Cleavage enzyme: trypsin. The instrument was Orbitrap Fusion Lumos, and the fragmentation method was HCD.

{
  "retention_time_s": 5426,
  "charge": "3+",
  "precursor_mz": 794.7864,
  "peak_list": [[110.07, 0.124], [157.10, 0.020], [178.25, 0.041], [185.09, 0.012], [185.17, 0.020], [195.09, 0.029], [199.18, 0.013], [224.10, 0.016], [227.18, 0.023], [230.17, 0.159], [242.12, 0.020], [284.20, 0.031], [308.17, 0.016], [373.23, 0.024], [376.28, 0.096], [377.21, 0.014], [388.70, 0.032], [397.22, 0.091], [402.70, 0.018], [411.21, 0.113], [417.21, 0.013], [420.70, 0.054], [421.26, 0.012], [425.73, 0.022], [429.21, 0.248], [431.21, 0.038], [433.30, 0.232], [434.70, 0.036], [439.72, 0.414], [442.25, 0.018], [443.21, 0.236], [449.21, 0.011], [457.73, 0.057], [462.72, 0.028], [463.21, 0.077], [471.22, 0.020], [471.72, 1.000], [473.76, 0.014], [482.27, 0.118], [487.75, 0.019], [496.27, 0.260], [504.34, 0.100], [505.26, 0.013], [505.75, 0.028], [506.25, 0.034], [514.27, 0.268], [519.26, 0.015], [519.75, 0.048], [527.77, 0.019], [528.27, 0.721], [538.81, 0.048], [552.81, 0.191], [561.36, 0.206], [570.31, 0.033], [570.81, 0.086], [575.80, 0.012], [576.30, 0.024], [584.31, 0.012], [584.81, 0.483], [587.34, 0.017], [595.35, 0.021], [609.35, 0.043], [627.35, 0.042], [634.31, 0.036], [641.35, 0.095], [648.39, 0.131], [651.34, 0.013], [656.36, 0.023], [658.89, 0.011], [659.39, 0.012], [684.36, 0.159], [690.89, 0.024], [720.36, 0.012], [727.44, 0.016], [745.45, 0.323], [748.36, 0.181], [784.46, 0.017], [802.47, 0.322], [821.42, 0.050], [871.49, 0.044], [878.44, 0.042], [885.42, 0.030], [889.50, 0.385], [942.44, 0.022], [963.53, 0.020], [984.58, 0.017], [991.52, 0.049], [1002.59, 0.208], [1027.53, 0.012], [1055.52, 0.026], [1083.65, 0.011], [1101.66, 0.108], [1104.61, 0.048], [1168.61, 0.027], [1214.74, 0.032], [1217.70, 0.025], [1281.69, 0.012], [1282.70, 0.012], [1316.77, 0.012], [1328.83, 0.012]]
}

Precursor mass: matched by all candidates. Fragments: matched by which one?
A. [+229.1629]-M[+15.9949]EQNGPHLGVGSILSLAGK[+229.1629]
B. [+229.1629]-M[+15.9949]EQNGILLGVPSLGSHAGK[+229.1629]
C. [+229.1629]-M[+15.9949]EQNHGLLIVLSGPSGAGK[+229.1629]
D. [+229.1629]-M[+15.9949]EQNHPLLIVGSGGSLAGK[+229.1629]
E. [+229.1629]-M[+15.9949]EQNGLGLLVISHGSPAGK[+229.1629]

C: [+229.1629]-M[+15.9949]EQNHGLLIVLSGPSGAGK[+229.1629]. b and y ions that find a matching peak: 7 for A, 7 for B, 27 for C, 9 for D and 9 for E.

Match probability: 99%
Fragment matches:
  376.28 y1
  433.30 y2
  504.34 y3
  561.36 y4
  648.39 y5
  745.45 y6
  373.23 y6^2+
  802.47 y7
  889.50 y8
  1002.59 y9
  1101.66 y10
  1214.74 y11
  377.21 b1
  506.25 b2
  634.31 b3
  748.36 b4
  885.42 b5
  443.21 b5^2+
  942.44 b6
  471.72 b6^2+
  1055.52 b7
  528.27 b7^2+
  1168.61 b8
  584.81 b8^2+
  1281.69 b9
  641.35 b9^2+
  690.89 b10^2+
  727.44 y6-H2O
  784.46 y7-H2O
  871.49 y8-H2O
  984.58 y9-H2O
  1083.65 y10-H2O
  442.25 b2-CH4SO
  570.31 b3-CH4SO
  684.36 b4-CH4SO
  821.42 b5-CH4SO
  434.70 b5-NH3^2+
  878.44 b6-CH4SO
  462.72 b6-H2O^2+
  463.21 b6-NH3^2+
  991.52 b7-CH4SO
  519.26 b7-H2O^2+
  519.75 b7-NH3^2+
  1104.61 b8-CH4SO
  575.80 b8-H2O^2+
  576.30 b8-NH3^2+
  1217.70 b9-CH4SO
  1316.77 b10-CH4SO
  720.36 a4
  1027.53 a7
  157.10 internal PS-CO
  185.09 internal PS
  195.09 internal HG
  199.18 internal LL-CO
  224.10 internal SGP-H2O
  227.18 internal LL
  242.12 internal SGP
  284.20 internal GLL
  308.17 internal HGL
  421.26 internal HGLL
  110.07 H immonium
  230.17 whole tag
  1282.70 b9 isotope